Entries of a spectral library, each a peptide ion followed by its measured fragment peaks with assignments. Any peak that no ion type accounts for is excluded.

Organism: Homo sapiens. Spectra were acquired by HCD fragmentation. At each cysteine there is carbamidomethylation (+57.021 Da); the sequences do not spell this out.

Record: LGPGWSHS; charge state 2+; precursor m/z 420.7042
(110.072 0.19) imm. H
(127.087 0.26) internal-GP-CO
(143.118 0.25) a2
(155.082 0.34) internal-GP
(159.092 0.08) imm. W
(171.113 0.57) b2
(212.103 0.03) internal-GPG
(225.098 0.28) y2-H2O
(243.109 0.33) y2
(268.166 0.02) b3
(297.194 0.03) a4
(312.131 0.12) y3-H2O
(325.186 0.02) b4
(326.647 0.04) y6-H2O++
(330.141 0.42) y3
(335.650 0.74) y6++
(341.162 0.03) internal-PGW
(364.162 0.04) y7++
(398.184 0.04) internal-GPGW
(428.192 0.03) internal-PGWS
(468.199 0.10) internal-GWSH
(498.207 0.05) y4-H2O
(516.220 0.35) y4
(555.231 0.26) y5-H2O
(565.251 0.17) internal-PGWSH
(573.242 0.99) y5
(652.284 0.13) y6-H2O
(670.295 0.84) y6
(709.302 0.10) y7-H2O
(727.315 1.00) y7
Confidence: high, 99%

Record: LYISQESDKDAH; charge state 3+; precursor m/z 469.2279
(101.072 0.21) imm. Q
(102.056 0.05) imm. E
(110.072 0.25) imm. H
(136.076 1.00) imm. Y
(156.078 0.29) y1
(173.129 0.07) internal-IS-CO
(201.125 0.05) internal-IS
(216.099 0.14) internal-SQ
(227.115 0.22) y2
(249.161 0.76) a2
(277.156 0.17) b2
(336.652 0.05) y6++
(342.145 0.06) y3
(456.689 0.05) y8-NH3++
(465.205 0.06) y8++
(508.719 0.15) y9++
(565.259 0.15) y10++
(672.300 0.52) y6
(801.339 0.07) y7
(1016.422 0.12) y9
Confidence: high, 99%

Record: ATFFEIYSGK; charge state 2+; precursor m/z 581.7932
(120.081 1.00) imm. F
(129.102 0.06) y1-H2O
(136.076 0.04) imm. Y
(145.097 0.26) a2
(147.112 0.04) y1
(155.081 0.06) b2-H2O
(173.092 0.22) b2
(186.123 0.02) y2-H2O
(204.134 0.11) y2
(221.128 0.18) internal-TF-CO
(231.112 0.02) internal-TF-H2O
(249.123 0.08) internal-TF
(267.149 0.31) internal-FF-CO
(273.156 0.02) y3-H2O
(277.119 0.11) internal-FE
(291.166 0.34) y3
(295.143 0.13) internal-FF
(302.149 0.26) b3-H2O
(320.161 0.02) b3
(390.202 0.05) internal-FEI
(422.212 0.05) y7++
(424.184 0.11) internal-FFE
(436.220 0.02) y4-H2O
(454.229 0.36) y4
(495.754 0.04) y8++
(537.270 0.04) y9-H2O++
(567.314 0.34) y5
(678.349 0.08) y6-H2O
(696.356 0.72) y6
(843.423 0.79) y7
(990.493 0.46) y8
Confidence: high, 99%

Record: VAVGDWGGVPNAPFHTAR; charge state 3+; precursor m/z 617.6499
(120.081 0.08) imm. F
(129.103 0.06) internal-VG-CO
(143.119 0.22) a2
(157.098 0.03) internal-VG
(159.092 0.15) imm. W
(171.113 0.39) b2
(175.120 0.06) y1
(212.104 0.11) internal-PN
(214.120 0.02) internal-GGV
(228.133 0.02) internal-AVG
(246.157 0.02) y2
(270.182 0.04) b3
(272.125 0.10) internal-VGD
(283.141 0.11) internal-PNA
(301.131 0.08) internal-WGG
(343.162 0.05) internal-AVGD
(347.205 0.05) y3
(359.134 0.02) internal-GDW
(364.697 0.07) y6++
(416.157 0.06) internal-GDWG
(430.212 0.04) internal-NAPF
(442.232 0.03) b5
(457.234 0.02) y8++
(484.267 0.06) y4
(496.757 0.02) y9-H2O++
(497.255 0.08) y9-NH3++
(505.764 0.73) y9++
(555.300 0.04) y10++
(583.805 0.03) y11++
(612.320 0.20) y12++
(628.312 0.02) b6
(631.333 0.05) y5
(696.844 0.04) y13-NH3++
(705.361 0.11) y13++
(724.339 0.02) b8-H2O
(728.387 0.44) y6
(742.352 0.04) b8
(791.384 0.13) y15++
(799.423 0.11) y7
(840.916 0.05) y16++
(841.420 0.10) b9
(876.432 0.03) y17++
(913.467 0.10) y8
(993.499 0.06) y9-NH3
(1010.520 1.00) y9
(1166.614 0.03) y11
(1223.633 0.07) y12
Confidence: high, 99%

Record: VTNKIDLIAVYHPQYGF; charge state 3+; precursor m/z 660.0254
(110.073 0.25) imm. H
(120.083 1.00) imm. F
(136.078 0.40) imm. Y
(166.089 0.76) y1
(173.131 0.11) a2
(198.127 0.05) internal-PQ-CO
(201.127 0.16) b2
(221.096 0.14) internal-YG
(223.111 0.53) y2
(226.122 0.43) internal-PQ
(229.122 0.06) internal-ID
(235.122 0.08) internal-HP
(243.147 0.15) internal-NK
(273.138 0.03) internal-YH-CO
(297.160 0.06) b3-H2O
(301.133 0.08) internal-YH
(315.171 0.03) b3
(342.209 0.06) internal-IDL
(344.198 0.08) internal-TNK
(386.176 0.13) y3
(389.189 0.13) internal-PQY
(400.203 0.11) internal-VYH
(443.268 0.13) b4
(446.212 0.09) internal-PQYG
(470.304 0.03) internal-KIDL
(471.243 0.18) internal-AVYH
(526.250 0.06) internal-YHPQ
(556.354 0.22) b5
(611.292 0.40) y5
(671.382 0.32) b6
(748.350 0.06) y6
(756.471 0.05) a7
(766.458 0.05) b7-H2O
(767.443 0.03) b7-NH3
(784.468 0.71) b7
(796.950 0.09) b14++
(897.555 0.17) b8
(911.420 0.23) y7
(968.601 0.15) b9
(1010.492 0.15) y8
(1064.490 0.03) y9-NH3
(1067.667 0.06) b10
(1081.524 0.36) y9
(1230.725 0.07) b11
(1367.789 0.07) b12
Confidence: high, 99%